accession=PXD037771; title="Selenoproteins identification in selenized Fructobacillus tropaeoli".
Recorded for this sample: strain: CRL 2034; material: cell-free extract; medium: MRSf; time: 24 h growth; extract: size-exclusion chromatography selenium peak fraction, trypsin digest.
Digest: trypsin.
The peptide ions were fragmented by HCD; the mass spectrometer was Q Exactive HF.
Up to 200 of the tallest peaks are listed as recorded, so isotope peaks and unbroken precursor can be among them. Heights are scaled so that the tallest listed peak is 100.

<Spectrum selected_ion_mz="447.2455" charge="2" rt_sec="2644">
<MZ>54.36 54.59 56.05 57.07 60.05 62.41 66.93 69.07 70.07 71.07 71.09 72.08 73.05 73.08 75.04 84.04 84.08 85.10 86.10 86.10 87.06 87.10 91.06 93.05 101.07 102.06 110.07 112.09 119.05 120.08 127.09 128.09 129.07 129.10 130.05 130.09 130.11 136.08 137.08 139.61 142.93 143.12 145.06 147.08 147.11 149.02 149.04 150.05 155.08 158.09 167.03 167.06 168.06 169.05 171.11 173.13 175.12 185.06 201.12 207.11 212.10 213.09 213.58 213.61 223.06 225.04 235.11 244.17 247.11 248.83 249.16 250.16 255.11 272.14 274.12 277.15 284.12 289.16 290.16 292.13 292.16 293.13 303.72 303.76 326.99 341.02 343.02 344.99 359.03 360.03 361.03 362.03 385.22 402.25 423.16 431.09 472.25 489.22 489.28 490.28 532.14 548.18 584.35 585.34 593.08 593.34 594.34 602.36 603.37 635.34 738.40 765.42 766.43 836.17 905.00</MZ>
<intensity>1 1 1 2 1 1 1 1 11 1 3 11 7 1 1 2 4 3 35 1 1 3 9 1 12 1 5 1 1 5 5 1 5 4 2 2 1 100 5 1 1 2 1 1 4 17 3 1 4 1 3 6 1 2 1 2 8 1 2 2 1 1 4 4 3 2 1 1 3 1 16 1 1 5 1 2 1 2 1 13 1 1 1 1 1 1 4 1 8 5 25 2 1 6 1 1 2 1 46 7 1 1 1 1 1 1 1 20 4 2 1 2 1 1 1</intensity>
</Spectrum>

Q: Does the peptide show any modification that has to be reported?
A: No, none.

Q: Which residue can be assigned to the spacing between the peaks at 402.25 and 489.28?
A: Measured gap 87.03 versus residue mass 87.03: a match to serine (S).

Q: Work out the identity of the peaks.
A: [(60.05, "imm S"), (86.10, "imm L/I"), (87.06, "imm N"), (87.10, "imm L/I isotope"), (101.07, "a2"), (112.09, "imm R-17"), (129.07, "b2"), (136.08, "imm Y"), (137.08, "imm Y isotope"), (158.09, "y1-17"), (173.13, "int. IS-28"), (175.12, "y1"), (201.12, "int. IS"), (207.11, "int. AY-28"), (235.11, "int. AY"), (249.16, "int. YI-28"), (250.16, "int. YI-28 isotope"), (272.14, "y2-17"), (274.12, "b3-18"), (277.15, "int. YI"), (289.16, "y2"), (292.13, "b3"), (293.13, "b3 isotope"), (385.22, "y3-17"), (402.25, "y3"), (472.25, "y4-17"), (489.28, "y4"), (490.28, "y4 isotope"), (584.35, "y5-18"), (602.36, "y5"), (603.37, "y5 isotope"), (765.42, "y6"), (766.43, "y6 isotope")]

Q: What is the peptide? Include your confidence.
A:
1. GAYISLNR | 0.99

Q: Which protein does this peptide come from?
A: DUF448 family (YlxR) (FTRO_0011410, A0A3F3H0C3), residues 46 to 53.

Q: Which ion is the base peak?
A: mz=136.08; ion=imm Y; description=the immonium ion of tyrosine